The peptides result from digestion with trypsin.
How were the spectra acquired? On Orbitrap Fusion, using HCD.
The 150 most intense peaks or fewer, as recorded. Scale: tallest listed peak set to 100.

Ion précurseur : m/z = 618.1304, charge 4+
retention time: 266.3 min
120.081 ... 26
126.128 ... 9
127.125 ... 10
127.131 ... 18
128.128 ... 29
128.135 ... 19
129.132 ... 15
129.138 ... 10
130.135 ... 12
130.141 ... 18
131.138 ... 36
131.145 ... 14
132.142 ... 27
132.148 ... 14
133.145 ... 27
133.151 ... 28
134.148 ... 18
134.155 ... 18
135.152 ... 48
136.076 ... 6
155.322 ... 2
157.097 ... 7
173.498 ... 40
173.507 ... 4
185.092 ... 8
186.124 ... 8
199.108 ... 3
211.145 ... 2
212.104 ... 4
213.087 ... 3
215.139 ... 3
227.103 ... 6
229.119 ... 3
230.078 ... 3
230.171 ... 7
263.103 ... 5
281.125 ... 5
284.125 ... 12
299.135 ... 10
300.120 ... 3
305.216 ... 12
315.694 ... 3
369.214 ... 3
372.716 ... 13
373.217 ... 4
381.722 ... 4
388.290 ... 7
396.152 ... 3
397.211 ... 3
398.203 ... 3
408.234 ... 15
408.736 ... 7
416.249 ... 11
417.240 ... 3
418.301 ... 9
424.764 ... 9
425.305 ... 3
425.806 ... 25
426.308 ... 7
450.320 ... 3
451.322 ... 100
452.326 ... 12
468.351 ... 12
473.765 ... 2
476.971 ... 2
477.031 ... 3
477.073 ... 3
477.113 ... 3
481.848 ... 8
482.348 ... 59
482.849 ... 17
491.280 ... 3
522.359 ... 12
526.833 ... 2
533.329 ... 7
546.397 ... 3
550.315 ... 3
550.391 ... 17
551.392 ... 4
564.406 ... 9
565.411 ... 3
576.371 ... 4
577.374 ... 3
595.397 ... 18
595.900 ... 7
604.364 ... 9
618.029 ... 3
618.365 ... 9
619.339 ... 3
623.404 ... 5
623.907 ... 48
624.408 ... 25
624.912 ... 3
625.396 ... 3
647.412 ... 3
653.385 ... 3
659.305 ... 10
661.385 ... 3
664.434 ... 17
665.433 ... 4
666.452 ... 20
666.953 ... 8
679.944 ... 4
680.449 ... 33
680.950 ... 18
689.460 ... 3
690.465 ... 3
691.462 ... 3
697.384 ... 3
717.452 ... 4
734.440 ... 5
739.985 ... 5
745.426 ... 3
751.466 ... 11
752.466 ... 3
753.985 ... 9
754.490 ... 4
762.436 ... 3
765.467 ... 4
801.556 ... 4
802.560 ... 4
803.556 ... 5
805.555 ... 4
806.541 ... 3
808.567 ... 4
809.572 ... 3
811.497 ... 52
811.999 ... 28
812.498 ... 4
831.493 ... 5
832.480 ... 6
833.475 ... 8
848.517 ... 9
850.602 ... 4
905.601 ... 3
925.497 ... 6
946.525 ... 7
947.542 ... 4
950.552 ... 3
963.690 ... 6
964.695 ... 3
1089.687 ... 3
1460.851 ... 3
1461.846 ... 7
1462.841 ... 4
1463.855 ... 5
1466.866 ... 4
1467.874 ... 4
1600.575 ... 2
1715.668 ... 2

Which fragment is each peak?
451.322 (y1 +K[TMTpro]); 550.391 (y2 +V); 664.434 (y3 +N); 751.466 (y4 +S); 848.517 (y5 +P); 424.764 (y5++); 418.301 (b1 +[TMTpro]-L); 850.602 (b2 +K[TMTpro]); 425.806 (b2++); 963.690 (b3 +I); 482.348 (b3++); 595.397 (b5++ +PE); 623.907 (b6++ +G); 680.449 (b7++ +L); 753.985 (b8++ +F); 811.497 (b9++ +D); 647.412 (y3-NH3); 734.440 (y4-NH3); 831.493 (y5-NH3); 416.249 (y5-NH3++); 946.525 (y6-NH3); 473.765 (y6-NH3++); 522.359 (b4-NH3++); 157.097 (internal PS-CO); 185.092 (internal PS); 199.108 (internal PE-CO); 211.145 (internal IP); 213.087 (internal DP); 227.103 (internal PE); 263.103 (internal FD); 281.125 (internal PSN-H2O); 284.125 (internal PEG); 299.135 (internal PSN); 300.120 (internal DPS); 397.211 (internal IPEG); 398.203 (internal PSNV); 546.397 (internal K[TMTpro]I); 659.305 (internal PEGLFD); 120.081 (Imm-F); 305.216 (cleaved tag); 126.128 (reporter ion); 127.125 (reporter ion); 127.131 (reporter ion); 128.128 (reporter ion); 128.135 (reporter ion); 129.132 (reporter ion); 129.138 (reporter ion); 130.135 (reporter ion); 130.141 (reporter ion); 131.138 (reporter ion); 131.145 (reporter ion); 132.142 (reporter ion); 132.148 (reporter ion); 133.145 (reporter ion); 133.151 (reporter ion); 134.148 (reporter ion); 134.155 (reporter ion); 135.152 (reporter ion); 426.308 (b2++ 13C); 452.326 (y1 13C); 482.849 (b3++ 13C); 551.392 (y2 13C); 595.900 (b5++ 13C); 624.408 (b6++ 13C); 624.912 (b6++ 13C2); 665.433 (y3 13C); 680.950 (b7++ 13C); 752.466 (y4 13C); 754.490 (b8++ 13C); 811.999 (b9++ 13C); 812.498 (b9++ 13C2); 964.695 (b3 13C)

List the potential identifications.
[TMTpro]-LK[TMTpro]IPEGLFDPSNVK[TMTpro] (0.99)

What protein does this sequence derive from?
Actin-like protein 6A (Actl6a, Q9Z2N8), residues 302 to 315.

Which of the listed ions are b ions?
b1, b2, b3, b5, b6, b7, b8 and b9.

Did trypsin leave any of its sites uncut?
Missed cleavage count: 1; located after K2.

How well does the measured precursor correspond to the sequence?
Computed m/z 618.1279, giving +4.1 ppm error.